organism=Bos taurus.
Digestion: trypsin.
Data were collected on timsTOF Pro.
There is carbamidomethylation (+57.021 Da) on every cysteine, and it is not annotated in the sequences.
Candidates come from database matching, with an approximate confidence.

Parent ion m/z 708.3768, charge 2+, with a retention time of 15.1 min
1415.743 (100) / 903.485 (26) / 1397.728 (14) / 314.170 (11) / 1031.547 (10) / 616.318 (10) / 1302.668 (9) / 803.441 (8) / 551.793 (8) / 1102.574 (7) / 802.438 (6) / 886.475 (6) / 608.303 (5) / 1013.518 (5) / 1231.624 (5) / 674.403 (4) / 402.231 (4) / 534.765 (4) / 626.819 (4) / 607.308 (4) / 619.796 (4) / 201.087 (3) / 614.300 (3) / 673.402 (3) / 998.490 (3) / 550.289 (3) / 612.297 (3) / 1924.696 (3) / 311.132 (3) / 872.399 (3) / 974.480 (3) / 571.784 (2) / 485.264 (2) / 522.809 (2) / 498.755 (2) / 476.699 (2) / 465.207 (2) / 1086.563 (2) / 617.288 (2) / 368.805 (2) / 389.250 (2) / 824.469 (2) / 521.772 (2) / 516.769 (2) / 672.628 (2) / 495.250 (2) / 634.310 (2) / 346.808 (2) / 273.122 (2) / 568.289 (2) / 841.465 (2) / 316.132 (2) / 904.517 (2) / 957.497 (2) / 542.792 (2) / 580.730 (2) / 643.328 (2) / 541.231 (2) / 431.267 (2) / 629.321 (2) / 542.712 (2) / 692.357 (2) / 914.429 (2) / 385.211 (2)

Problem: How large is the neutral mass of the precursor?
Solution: Subtract 1.00728 from the m/z and multiply the result by 2: 1414.739 Da.

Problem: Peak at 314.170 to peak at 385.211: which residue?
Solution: gap=71.041; residue=alanine (A); residue mass=71.037

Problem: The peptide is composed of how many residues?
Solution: 12 residues.

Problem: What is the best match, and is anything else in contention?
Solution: LAEAQTEELRQK (confidence 0.99)

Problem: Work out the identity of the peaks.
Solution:
ion	m/z
b3	314.170
b4	385.211
y3	431.267
b5-18	495.250
y9-18^2	542.792
y9^2	551.793
y10-18^2	607.308
y10^2	616.318
b11-17^2	626.819
y11-17^2	643.328
y5	673.402
y6	802.438
b8	872.399
y7-17	886.475
y7	903.485
y8-18	1013.518
y8	1031.547
y9	1102.574
y10	1231.624
y11	1302.668
prec	1415.743

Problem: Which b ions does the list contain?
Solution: b3, b4 and b8.